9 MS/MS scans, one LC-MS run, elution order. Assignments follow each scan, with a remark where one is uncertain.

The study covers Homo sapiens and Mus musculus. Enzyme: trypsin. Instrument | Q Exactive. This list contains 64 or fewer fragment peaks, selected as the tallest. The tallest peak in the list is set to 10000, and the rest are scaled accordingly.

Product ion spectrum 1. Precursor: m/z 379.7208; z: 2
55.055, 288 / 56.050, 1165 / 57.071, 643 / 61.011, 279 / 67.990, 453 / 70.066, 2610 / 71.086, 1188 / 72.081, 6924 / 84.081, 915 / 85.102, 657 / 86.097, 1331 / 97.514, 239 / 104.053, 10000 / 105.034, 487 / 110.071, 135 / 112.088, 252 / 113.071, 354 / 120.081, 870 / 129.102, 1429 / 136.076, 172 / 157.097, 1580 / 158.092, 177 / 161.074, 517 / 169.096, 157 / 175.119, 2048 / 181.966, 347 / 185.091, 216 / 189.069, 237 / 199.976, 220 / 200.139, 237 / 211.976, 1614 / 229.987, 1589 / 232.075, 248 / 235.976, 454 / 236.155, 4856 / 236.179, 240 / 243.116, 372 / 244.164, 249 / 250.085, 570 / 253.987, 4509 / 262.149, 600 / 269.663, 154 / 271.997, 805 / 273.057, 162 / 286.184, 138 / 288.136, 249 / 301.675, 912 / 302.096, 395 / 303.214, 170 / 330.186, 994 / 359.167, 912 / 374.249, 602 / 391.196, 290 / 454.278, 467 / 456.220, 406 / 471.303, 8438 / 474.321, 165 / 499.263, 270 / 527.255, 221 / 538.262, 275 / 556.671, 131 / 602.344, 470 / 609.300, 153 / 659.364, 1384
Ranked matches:
- VGMPAKR (confidence 99%)
Interpreted peaks: 175.119: y1 | 303.214: y2 | 374.249: y3 | 471.303: y4 | 236.155: y4^2 | 602.344: y5 | 301.675: y5^2 | 659.364: y6 | 330.186: y6^2 | 157.097: b2 | 288.136: b3 | 158.092: y1-NH3 | 286.184: y2-NH3 | 454.278: y4-NH3 | 129.102: a2 | 161.074: int. GM-CO | 169.096: int. PA | 189.069: int. GM | 200.139: int. AK | 70.066: immonium P | 72.081: immonium V | 84.081: immonium K-NH3 | 104.053: immonium M | 112.088: immonium R-NH3

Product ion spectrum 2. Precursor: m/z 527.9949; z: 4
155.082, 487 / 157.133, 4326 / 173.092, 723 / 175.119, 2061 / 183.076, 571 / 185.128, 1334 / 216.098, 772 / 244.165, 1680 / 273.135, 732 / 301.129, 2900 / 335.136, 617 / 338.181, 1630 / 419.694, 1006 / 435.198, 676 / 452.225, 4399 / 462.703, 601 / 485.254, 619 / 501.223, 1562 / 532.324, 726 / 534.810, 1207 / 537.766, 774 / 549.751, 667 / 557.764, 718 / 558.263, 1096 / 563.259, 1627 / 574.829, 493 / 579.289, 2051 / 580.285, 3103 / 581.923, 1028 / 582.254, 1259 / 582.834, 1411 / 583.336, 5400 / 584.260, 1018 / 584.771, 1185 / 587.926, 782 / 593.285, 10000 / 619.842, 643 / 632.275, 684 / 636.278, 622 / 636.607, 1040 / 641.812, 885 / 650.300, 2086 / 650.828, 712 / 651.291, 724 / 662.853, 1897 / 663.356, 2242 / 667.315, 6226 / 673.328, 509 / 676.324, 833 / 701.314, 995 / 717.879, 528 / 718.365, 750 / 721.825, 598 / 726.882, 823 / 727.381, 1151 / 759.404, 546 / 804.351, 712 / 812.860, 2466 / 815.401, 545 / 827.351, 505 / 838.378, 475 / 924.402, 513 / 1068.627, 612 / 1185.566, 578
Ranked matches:
- ALYHTEERGQPC(cam)SQNYR (confidence 99%)
Interpreted peaks: 175.119: y1 | 338.181: y2 | 452.225: y3 | 580.285: y4 | 667.315: y5 | 827.351: y6 | 924.402: y7 | 462.703: y7^2 | 812.860: y13^2 | 587.926: y14^3 | 185.128: b2 | 485.254: b4 | 1185.566: b10 | 593.285: b10^2 | 641.812: b11^2 | 721.825: b12^2 | 435.198: y3-NH3 | 563.259: y4-NH3 | 804.351: y13-NH3^2 | 584.771: b10-NH3^2 | 157.133: a2 | 216.098: int. SQ | 273.135: int. YH-CO | 301.129: int. YH

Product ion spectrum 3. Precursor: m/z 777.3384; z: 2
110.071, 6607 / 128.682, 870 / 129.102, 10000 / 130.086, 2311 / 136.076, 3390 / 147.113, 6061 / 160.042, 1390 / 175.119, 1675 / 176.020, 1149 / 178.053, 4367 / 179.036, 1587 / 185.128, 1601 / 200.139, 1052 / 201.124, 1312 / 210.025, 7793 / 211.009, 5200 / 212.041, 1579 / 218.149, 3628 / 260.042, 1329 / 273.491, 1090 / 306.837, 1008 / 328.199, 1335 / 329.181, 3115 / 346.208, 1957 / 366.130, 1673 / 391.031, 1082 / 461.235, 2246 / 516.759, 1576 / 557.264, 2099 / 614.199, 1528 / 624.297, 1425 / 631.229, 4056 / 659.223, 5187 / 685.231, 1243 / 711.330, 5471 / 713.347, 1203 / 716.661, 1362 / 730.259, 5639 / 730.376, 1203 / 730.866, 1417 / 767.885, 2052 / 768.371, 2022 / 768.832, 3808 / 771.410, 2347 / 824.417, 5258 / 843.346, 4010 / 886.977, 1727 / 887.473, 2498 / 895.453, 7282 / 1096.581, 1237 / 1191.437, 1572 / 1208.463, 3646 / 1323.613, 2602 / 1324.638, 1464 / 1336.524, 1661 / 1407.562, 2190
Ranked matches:
- C(cam)YTN(-nh3)HALSYDQAK (confidence 70%)
Interpreted peaks: 147.113: y1 | 218.149: y2 | 346.208: y3 | 461.235: y4 | 624.297: y5 | 711.330: y6 | 824.417: y7 | 895.453: y8 | 516.759: y9^2 | 659.223: b5 | 730.259: b6 | 843.346: b7 | 1208.463: b10 | 1336.524: b11 | 1407.562: b12 | 129.102: y1-H2O | 130.086: y1-NH3 | 200.139: y2-H2O | 201.124: y2-NH3 | 328.199: y3-H2O | 329.181: y3-NH3 | 1191.437: b10-NH3 | 631.229: a5 | 768.832: precursor-NH3^2 | 185.128: int. AL | 366.130: int. SYD | 110.071: immonium H | 136.076: immonium Y

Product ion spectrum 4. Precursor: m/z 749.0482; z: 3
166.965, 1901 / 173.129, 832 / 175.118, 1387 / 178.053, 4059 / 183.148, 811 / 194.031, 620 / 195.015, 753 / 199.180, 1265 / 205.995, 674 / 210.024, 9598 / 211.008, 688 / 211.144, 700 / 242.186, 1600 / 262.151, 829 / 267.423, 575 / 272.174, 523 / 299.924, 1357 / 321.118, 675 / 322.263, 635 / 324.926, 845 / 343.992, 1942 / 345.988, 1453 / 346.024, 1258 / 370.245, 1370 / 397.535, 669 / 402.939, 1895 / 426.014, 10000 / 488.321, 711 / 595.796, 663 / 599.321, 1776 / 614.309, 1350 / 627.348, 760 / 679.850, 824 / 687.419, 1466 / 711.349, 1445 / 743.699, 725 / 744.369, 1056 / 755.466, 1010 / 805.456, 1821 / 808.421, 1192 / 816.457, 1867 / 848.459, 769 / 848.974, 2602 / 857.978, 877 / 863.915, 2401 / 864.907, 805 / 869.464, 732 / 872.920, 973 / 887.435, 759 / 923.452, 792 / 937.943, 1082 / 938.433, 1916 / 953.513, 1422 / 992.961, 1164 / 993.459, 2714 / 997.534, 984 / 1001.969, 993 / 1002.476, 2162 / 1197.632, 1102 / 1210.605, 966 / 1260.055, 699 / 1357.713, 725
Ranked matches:
- LKQMQEEFQEHEAQLLSR with an M+1 precursor (confidence 85%)
Interpreted peaks: 175.118: y1 | 262.151: y2 | 488.321: y4 | 687.419: y6 | 816.457: y7 | 953.513: y8 | 1210.605: y10 | 1357.713: y11 | 937.943: y15^2 | 1001.969: y16^2 | 242.186: b2 | 370.245: b3 | 887.435: b7 | 863.915: y14-NH3^2 | 992.961: y16-H2O^2 | 993.459: y16-NH3^2 | 1002.476: y16^2 M+1

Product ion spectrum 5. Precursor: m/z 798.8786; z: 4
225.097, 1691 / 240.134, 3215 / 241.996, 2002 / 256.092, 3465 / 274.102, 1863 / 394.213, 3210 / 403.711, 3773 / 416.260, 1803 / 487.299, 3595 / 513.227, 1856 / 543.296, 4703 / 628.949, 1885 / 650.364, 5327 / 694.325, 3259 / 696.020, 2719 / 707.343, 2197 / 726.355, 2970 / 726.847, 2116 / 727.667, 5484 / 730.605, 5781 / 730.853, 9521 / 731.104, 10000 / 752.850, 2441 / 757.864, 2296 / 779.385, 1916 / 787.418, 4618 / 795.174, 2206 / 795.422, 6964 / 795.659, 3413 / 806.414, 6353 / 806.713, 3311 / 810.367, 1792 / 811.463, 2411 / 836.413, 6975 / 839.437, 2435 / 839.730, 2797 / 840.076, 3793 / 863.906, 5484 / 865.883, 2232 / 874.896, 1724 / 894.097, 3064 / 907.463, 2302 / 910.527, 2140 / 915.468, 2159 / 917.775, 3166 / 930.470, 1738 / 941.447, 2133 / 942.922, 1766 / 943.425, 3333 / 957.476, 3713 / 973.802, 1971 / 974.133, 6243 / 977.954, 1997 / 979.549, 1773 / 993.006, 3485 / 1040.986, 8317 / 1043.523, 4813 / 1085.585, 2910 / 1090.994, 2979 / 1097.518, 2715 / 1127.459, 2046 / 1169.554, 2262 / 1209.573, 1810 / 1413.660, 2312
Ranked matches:
- ASDPAAYVSHLPVHQDGSC(cam)N(deam)GLQHYAALGR (confidence 95%)
Interpreted peaks: 416.260: y4 | 487.299: y5 | 650.364: y6 | 787.418: y7 | 394.213: y7^2 | 915.468: y8 | 1085.585: y10 | 543.296: y10^2 | 752.850: y14^2 | 810.367: y15^2 | 942.922: y17^2 | 628.949: y17^3 | 1040.986: y19^2 | 694.325: y19^3 | 1097.518: y20^2 | 806.713: y22^3 | 839.730: y23^3 | 894.097: y24^3 | 917.775: y25^3 | 941.447: y26^3 | 973.802: y27^3 | 730.605: y27^4 | 274.102: b3 | 513.227: b6 | 1209.573: b12 | 865.883: y16-NH3^2 | 256.092: b3-H2O | 240.134: int. PAA | 730.853: y27^4 M+1 | 731.104: y27^4 M+2 | 943.425: y17^2 M+1 | 974.133: y27^3 M+1

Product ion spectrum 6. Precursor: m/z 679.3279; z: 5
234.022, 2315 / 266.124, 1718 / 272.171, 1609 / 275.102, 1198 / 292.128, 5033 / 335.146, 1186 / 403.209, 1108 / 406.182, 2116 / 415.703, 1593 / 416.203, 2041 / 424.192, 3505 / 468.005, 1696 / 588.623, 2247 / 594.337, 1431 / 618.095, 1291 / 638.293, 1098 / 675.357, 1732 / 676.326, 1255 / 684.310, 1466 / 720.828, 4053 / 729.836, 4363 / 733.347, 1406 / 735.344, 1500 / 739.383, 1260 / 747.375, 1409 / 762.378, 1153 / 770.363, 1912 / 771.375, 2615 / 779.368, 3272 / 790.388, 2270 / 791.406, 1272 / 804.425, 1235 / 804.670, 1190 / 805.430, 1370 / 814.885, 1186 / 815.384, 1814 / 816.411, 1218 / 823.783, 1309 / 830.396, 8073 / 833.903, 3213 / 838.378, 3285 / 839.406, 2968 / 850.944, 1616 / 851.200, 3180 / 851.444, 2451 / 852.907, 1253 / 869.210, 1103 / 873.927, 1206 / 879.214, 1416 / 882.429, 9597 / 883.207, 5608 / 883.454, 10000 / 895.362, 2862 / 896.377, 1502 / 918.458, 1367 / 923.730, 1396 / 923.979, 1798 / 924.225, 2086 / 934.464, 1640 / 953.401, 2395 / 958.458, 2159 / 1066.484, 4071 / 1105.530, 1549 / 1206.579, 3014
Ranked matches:
- GHASAPYFGKEEPSVAPSSTGKTFQPGSWMPR with an M+1 precursor (confidence 99%)
Interpreted peaks: 272.171: y2 | 403.209: y3 | 676.326: y5 | 733.347: y6 | 830.396: y7 | 415.703: y7^2 | 958.458: y8 | 1105.530: y9 | 1206.579: y10 | 790.388: y14^2 | 833.903: y15^2 | 882.429: y16^2 | 588.623: y16^3 | 266.124: b3 | 424.192: b5 | 684.310: b7 | 729.836: b14^2 | 779.368: b15^2 | 814.885: b16^2 | 873.927: y16-NH3^2 | 335.146: b4-H2O | 406.182: b5-H2O | 720.828: b14-H2O^2 | 770.363: b15-H2O^2 | 416.203: y7^2 M+1 | 815.384: b16^2 M+1

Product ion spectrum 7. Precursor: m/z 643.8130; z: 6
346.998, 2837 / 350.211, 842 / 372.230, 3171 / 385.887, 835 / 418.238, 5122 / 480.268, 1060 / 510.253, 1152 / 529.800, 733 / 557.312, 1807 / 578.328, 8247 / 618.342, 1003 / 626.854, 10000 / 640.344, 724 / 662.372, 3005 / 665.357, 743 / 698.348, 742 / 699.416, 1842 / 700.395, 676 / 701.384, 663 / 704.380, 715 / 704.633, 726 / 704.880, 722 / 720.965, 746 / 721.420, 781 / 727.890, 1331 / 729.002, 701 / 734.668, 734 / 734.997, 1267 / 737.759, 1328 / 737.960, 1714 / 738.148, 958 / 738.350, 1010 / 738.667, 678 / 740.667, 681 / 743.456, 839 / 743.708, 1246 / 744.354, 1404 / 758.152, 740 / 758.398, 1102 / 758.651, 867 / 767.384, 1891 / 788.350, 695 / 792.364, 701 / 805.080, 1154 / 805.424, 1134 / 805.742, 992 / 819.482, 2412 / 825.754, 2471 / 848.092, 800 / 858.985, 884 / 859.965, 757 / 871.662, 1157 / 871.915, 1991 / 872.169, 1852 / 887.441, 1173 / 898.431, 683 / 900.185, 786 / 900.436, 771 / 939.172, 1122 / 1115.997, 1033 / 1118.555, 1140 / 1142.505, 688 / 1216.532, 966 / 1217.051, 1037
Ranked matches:
- ATSLGRPEEEEDELAHRC(cam)SSFMAPPVTDLGELRR with an M+2 precursor (confidence 90%)
Interpreted peaks: 743.456: y6 | 372.230: y6^2 | 480.268: y8^2 | 529.800: y9^2 | 578.328: y10^2 | 385.887: y10^3 | 626.854: y11^2 | 418.238: y11^3 | 662.372: y12^2 | 727.890: y13^2 | 743.708: y19^3 | 767.384: y20^3 | 805.080: y21^3 | 848.092: y22^3 | 618.342: y11-NH3^2 | 510.253: int. PPVTD

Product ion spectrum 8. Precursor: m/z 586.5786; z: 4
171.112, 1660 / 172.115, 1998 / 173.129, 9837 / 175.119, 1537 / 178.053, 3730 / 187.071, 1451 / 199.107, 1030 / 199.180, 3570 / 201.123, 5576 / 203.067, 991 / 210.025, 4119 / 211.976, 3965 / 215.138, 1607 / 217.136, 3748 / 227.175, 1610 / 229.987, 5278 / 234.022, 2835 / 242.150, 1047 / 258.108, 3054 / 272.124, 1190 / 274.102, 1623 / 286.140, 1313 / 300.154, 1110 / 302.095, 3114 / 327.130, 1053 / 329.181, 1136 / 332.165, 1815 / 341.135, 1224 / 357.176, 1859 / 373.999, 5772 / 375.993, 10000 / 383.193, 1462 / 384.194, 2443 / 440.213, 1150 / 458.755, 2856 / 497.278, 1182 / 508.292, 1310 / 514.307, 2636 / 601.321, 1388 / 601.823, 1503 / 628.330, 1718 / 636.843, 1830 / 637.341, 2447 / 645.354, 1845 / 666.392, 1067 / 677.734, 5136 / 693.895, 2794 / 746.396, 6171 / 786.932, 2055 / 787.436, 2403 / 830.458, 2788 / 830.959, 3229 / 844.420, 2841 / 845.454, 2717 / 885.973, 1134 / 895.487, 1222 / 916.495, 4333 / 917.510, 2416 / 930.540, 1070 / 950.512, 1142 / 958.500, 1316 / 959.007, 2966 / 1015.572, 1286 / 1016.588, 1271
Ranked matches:
- TVIIEQSWGSPKVTKDGVTVAK (confidence 30%)
- ISEIQMTAPLKLTYAEKLHR with an M+1 precursor (confidence 15%)
More than one peptide fits the precursor and some of the fragments.
Interpreted peaks under the best match: 693.895: y14^2 | 786.932: y15^2 | 830.458: y16^2 | 959.007: y18^2 | 201.123: b2 | 885.973: y17-NH3^2 | 950.512: y18-NH3^2 | 666.392: b6-H2O | 173.129: a2 | 787.436: y15^2 M+1 | 830.959: y16^2 M+1

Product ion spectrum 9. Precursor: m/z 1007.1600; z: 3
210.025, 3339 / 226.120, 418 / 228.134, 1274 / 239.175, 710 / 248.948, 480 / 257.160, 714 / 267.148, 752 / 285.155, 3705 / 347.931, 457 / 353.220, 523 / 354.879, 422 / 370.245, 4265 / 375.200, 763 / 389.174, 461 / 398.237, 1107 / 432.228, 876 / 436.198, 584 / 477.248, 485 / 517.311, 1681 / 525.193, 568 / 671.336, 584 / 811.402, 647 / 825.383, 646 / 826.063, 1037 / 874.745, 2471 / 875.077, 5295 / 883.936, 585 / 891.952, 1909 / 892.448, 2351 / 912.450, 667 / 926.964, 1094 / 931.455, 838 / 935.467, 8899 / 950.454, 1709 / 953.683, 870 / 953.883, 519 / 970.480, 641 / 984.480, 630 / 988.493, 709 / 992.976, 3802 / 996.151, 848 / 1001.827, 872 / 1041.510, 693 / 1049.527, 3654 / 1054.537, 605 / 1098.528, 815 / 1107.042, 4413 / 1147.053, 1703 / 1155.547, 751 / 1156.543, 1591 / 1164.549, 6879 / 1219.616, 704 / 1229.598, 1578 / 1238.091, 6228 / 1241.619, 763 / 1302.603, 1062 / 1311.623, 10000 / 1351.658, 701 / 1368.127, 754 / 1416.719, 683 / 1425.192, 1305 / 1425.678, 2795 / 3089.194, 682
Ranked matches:
- GIGGIFFDDLDSPSKEEVFRFVQSCAR (confidence 99%)
Interpreted peaks: 436.198: y4 | 671.336: y11^2 | 891.952: y15^2 | 935.467: y16^2 | 992.976: y17^2 | 1049.527: y18^2 | 1107.042: y19^2 | 1164.549: y20^2 | 1238.091: y21^2 | 1311.623: y22^2 | 931.455: y24^3 | 1425.192: y25^2 | 950.454: y25^3 | 228.134: b3 | 285.155: b4 | 398.237: b5 | 926.964: y16-NH3^2 | 984.480: y17-NH3^2 | 1098.528: y19-NH3^2 | 1155.547: y20-H2O^2 | 1302.603: y22-H2O^2 | 267.148: b4-H2O | 1219.616: b22-H2O^2 | 257.160: a4 | 370.245: a5 | 375.200: int. FVQ | 892.448: y15^2 M+1